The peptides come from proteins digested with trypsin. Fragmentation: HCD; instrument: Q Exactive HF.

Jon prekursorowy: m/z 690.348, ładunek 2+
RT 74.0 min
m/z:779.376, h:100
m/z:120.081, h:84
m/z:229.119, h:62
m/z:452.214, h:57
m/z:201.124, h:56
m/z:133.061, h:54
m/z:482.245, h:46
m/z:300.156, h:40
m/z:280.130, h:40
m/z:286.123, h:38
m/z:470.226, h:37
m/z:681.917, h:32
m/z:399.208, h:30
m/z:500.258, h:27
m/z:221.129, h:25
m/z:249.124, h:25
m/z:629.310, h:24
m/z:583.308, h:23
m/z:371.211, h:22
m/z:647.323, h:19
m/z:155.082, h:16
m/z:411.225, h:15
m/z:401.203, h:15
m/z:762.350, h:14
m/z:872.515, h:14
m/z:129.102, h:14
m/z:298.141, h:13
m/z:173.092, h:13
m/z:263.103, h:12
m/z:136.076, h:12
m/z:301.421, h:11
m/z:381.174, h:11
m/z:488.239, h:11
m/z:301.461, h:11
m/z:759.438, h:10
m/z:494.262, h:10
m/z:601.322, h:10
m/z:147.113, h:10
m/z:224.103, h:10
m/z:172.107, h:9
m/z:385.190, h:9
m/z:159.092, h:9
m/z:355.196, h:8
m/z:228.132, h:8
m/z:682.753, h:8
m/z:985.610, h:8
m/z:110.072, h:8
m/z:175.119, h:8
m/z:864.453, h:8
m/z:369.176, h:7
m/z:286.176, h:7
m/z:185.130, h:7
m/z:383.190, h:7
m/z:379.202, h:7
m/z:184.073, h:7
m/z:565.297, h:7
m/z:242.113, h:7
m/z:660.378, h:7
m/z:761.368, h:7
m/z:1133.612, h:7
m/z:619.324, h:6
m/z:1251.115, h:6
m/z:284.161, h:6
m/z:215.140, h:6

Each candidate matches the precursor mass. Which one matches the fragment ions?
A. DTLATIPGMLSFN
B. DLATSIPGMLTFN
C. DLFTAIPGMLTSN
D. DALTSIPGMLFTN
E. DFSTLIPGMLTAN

Choose B, DLATSIPGMLTFN.

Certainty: 99%
Matched peaks:
y1	133.061
y2	280.130
y3	381.174
y4	494.262
y7	779.376
b2	229.119
b3	300.156
b4	401.203
b5	488.239
b6	601.322
y2-NH3	263.103
y7-H2O	761.368
y7-NH3	762.350
b4-H2O	383.190
b5-H2O	470.226
b6-H2O	583.308
a2	201.124
internal PG	155.082
internal AT	173.092
internal LA	185.130
internal LT	215.140
internal TF-CO	221.129
internal TF	249.124
internal PGM	286.123
internal LAT	286.176
internal SIPG	355.196
internal IPGM	399.208
internal PGMLT	500.258
internal PGMLTF	647.323
F immonium	120.081